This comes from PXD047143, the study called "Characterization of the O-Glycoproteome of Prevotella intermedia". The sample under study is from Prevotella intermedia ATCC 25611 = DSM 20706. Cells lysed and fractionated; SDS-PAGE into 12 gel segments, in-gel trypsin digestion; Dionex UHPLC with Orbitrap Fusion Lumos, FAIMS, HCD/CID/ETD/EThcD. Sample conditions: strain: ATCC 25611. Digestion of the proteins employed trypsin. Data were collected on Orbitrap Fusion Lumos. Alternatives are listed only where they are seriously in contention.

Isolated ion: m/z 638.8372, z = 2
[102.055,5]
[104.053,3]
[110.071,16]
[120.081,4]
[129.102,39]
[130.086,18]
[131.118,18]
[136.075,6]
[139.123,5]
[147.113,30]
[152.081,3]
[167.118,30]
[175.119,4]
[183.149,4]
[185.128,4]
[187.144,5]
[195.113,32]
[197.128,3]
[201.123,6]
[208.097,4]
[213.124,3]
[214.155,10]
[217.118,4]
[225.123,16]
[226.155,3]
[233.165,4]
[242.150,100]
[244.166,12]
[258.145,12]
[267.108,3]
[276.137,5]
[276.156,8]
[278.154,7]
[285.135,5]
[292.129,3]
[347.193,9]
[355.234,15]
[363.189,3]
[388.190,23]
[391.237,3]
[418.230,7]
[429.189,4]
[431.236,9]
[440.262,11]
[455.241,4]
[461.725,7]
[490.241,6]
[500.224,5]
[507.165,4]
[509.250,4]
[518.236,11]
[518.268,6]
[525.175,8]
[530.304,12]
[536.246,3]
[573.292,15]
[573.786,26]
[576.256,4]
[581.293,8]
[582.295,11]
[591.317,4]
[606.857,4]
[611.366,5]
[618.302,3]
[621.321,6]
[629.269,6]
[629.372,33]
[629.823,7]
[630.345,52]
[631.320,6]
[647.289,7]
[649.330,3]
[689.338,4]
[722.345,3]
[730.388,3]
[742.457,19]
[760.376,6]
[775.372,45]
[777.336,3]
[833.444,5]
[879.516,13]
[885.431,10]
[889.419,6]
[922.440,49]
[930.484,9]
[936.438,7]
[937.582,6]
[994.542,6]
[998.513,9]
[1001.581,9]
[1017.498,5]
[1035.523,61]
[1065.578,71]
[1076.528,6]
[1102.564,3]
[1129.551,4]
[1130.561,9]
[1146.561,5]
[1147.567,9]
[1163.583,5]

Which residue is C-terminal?
That is lysine (K).

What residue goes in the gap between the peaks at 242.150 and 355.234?
Gap of 113.084 observed, consistent with residue mass 113.084 for leucine or isoleucine (L/I).

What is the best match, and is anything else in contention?
1. IQIFHGYAAEK | 99%

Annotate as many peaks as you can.
Imm-E	102.055
Imm-H	110.071
Imm-F	120.081
y1-18	129.102
y1-17	130.086
Imm-Y	136.075
y1	147.113
a2	214.155
b2-17	225.123
b2	242.150
y2-18	258.145
y2	276.156
FH internal	285.135
GYA internal	292.129
y3	347.193
b3	355.234
y7(2+)	388.190
y4	418.230
HGYA internal	429.189
IFHG internal	455.241
y8(2+)	461.725
y9(2+)	518.268
y10-18(2+)	573.292
y10-17(2+)	573.786
y5	581.293
y10(2+)	582.295
y7	775.372
y8	922.440
b8	930.484
y9	1035.523
a10	1102.564
b10	1130.561
y10-17	1146.561
y10	1163.583
Looks chimeric with: KANELEAEIMK (2+, m/z 638.33): y2 278.154, y3 391.237, y5 591.317, y7 833.444, b8 885.431, b9 998.513, y9 1076.528, b10 1129.551, y10 1147.567